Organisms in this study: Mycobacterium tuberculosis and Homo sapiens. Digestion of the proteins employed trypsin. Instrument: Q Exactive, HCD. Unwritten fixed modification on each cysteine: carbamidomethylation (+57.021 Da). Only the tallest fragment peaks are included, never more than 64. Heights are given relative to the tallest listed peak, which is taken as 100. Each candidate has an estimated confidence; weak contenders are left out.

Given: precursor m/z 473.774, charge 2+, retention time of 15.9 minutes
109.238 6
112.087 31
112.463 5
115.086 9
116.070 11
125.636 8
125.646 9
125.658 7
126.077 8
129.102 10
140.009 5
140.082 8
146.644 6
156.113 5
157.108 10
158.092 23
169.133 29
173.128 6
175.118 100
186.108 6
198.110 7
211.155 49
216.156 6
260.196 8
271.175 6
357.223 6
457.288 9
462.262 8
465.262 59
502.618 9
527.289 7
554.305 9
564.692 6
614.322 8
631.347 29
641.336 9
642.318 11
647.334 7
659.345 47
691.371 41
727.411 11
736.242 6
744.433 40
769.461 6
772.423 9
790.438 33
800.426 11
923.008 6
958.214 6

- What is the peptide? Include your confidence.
  RVTQSSIR, probability 99%

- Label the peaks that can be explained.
  y1 = 175.118; y4 = 462.262; y6 = 691.371; y7 = 790.438; b3 = 357.223; b6 = 659.345; b7 = 772.423; y1-H2O = 157.108; y1-NH3 = 158.092; y2-NH3 = 271.175; b5-H2O = 554.305; b6-H2O = 641.336; b6-NH3 = 642.318; a6 = 631.347; a7 = 744.433; precursor-NH3++ = 465.262; R-NH3 immonium = 112.087

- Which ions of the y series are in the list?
  y1, y4, y6 and y7.

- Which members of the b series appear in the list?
  b3, b6 and b7.

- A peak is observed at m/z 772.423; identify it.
  The peak at m/z 772.423 is assigned to b7, which represents the first 7 residues (RVTQSSI), charge 1+.

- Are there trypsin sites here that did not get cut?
  Missed after R1; count 1.